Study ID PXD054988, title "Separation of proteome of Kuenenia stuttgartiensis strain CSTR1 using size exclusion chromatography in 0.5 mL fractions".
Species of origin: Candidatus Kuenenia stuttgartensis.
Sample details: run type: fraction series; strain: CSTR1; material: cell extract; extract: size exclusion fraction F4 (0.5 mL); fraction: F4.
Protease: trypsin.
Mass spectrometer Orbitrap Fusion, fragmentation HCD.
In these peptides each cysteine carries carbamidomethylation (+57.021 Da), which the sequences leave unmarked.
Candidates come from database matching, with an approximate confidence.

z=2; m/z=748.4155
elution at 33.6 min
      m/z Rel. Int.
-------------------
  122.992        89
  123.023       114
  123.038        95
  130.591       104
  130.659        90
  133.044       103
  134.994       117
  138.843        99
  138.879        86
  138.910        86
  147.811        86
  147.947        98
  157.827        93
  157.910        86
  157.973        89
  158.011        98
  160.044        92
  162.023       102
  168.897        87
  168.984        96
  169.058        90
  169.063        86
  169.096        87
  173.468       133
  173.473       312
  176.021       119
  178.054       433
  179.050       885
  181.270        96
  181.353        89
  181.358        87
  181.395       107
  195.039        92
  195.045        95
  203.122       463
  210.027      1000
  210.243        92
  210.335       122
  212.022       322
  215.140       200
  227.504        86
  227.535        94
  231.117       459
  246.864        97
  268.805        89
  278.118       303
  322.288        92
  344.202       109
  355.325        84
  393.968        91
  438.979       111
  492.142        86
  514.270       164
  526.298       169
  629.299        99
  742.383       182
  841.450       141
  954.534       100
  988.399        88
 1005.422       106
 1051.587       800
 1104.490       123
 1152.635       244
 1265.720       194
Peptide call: MVITPLVIDFGYK
ID confidence: 99%
Modifications: none; Calculated mass: 1494.8156 Da; Mass error: +0.5 ppm; Explained intensity: 29%; Bond coverage: 8 of 12; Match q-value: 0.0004; Protein: Amidohydrolase (KsCSTR_08220, Q1PZA6); Residues: 213-225; Species: Kuenenia stuttgartiensis
Fragment assignments: 203.122 (a2+) | 231.117 (b2+) | 344.202 (b3+) | 514.270 (y4+) | 526.298 (y9++) | 629.299 (y5+) | 742.383 (y6+) | 841.450 (y7+) | 954.534 (y8+) | 1051.587 (y9+) | 1152.635 (y10+) | 1265.720 (y11+)